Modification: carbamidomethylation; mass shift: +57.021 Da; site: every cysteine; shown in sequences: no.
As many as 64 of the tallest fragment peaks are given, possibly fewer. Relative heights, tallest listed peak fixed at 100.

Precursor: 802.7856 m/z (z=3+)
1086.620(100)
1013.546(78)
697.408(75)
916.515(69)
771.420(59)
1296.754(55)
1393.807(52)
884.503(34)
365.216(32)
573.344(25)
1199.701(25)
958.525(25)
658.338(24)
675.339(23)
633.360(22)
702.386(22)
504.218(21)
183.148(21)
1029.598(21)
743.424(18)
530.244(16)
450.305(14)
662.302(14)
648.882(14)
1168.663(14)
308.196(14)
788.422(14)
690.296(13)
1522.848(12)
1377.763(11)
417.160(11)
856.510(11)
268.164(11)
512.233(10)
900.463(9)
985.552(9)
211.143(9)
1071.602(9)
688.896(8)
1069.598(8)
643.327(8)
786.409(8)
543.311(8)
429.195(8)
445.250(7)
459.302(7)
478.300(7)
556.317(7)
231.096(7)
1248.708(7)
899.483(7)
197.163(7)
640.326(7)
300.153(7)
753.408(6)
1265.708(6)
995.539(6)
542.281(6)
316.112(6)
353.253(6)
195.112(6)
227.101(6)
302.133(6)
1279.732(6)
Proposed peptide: KITEADLIEPPIGIITENGVRK, 0.99
Molecular formula: C107H184N28O34 | Calculated monoisotopic mass: 2405.3530 Da | Matched intensity: 79% | Source protein: Malate synthase (Fjoh_1738, A5FJ45) | Residues: 407-428 | Observed mass: 2405.335 Da | Stretches of unproven order: K1-A5, I15-T16, G19-K22
Fragment matches: 1086.620 y10+; 1013.546 b9+; 697.408 y13++; 916.515 y8+; 771.420 b7+; 1296.754 y12+; 1393.807 y13+; 884.503 b8+; 365.216 internal PPIG; 573.344 y5+; 1199.701 y11+; 658.338 b6+; 702.386 y6+; 183.148 internal PI-CO; 1029.598 y9+; 743.424 a7+; 648.882 y12++; 308.196 internal PPI; 1522.848 y14+; 1377.763 b13+; 417.160 internal TEAD; 856.510 a8+; 268.164 internal PIG; 985.552 a9+; 211.143 internal PI; 688.896 y13-NH3++; 1069.598 y10-NH3+; 786.409 y7-NH3+; 543.311 b5+; 429.195 internal EADL; 459.302 y4+; 478.300 internal PPIGI; 556.317 y5-NH3+; 231.096 internal TE; 899.483 y8-NH3+; 640.326 b6-H2O+; 300.153 internal ADL; 753.408 b7-H2O+; 995.539 b9-H2O+; 316.112 internal EAD; 195.112 internal PP; 227.101 internal EP; 302.133 internal TEA; 1279.732 y12-NH3+

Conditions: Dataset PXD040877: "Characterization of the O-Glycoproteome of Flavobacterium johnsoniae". The sample is from Flavobacterium johnsoniae UW101. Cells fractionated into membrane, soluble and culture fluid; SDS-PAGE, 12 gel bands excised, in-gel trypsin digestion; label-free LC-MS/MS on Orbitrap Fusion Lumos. Sample details: strain: UW101; material: soluble fraction; extract: SDS-PAGE gel bands, trypsin digest. Protease: trypsin. Measurements were performed with Orbitrap Fusion Lumos as the instrument.